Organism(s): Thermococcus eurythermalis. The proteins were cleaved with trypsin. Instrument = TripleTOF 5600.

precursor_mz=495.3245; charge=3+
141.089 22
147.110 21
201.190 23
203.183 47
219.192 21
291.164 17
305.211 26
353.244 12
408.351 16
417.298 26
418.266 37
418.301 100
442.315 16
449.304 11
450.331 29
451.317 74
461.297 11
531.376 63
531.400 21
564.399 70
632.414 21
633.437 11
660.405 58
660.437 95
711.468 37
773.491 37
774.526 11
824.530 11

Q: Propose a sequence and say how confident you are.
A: [iTRAQ8plex]-LIELFLK[iTRAQ8plex], probability 0.99

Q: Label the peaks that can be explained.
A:
m/z 305.211: intact tag
m/z 418.301: b1
m/z 451.317: y1
m/z 531.376: b2
m/z 564.399: y2
m/z 632.414: a3
m/z 660.437: b3
m/z 711.468: y3
m/z 773.491: b4
m/z 824.530: y4

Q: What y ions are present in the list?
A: y1, y2, y3 and y4.